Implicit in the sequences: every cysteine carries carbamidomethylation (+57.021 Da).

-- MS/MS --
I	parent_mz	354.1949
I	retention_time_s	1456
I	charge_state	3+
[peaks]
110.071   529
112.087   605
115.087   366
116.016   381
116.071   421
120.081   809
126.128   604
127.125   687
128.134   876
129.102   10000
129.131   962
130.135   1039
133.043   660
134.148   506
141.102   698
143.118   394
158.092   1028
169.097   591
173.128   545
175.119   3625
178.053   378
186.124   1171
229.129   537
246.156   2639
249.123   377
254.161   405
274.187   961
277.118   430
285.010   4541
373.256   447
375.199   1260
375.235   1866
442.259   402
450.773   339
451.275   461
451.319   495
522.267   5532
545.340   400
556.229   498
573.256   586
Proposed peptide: CQRAGITVR, 0.99
Modifications: only the fixed ones | Molecular formula: C42H77N17O13S | Precursor mass error: +2.0 ppm | Intensity explained: 22% | Cleavages seen: 6 of 8 | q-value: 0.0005 | Neutral mass: 1059.563 Da | Residues whose order the peaks leave open: Q2-A4
What each peak is: Imm-R-17 = 112.087, a1 = 133.043, y1-17 = 158.092, y1 = 175.119, y2 = 274.187, y3 = 375.235, y8-17^2 = 442.259, y8^2 = 450.773, y5 = 545.340, b5-17 = 556.229, b5 = 573.256

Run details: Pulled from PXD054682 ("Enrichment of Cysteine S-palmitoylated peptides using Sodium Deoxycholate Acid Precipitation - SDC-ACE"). Organisms in this study: Acyrthosiphon pisum and Mus musculus. Carbonate membrane enrichment, NEM blocking of free cysteines, Lys-C/trypsin digestion, TMTpro labelling, SDC acid precipitation, DTT de-palmitoylation and iodoacetamide alkylation, high-pH RP fractionation into 20 fractions; nanoLC C18, Orbitrap Exploris 480, HCD. Conditions of this sample: material: tissue membrane protein fraction (pooled TMT mix of six tissues); tmt channels: kidney, heart, brain, liver, brown adipose tissue, white adipose tissue (2 replicates each), tissue mixture; extract: SDC-ACE enriched de-palmitoylated peptides; method: TMTpro labelling, high pH RP fractionation, Orbitrap Exploris 480, HCD; fraction: high pH fraction 03. The proteins had been digested by trypsin. Fragmented using HCD.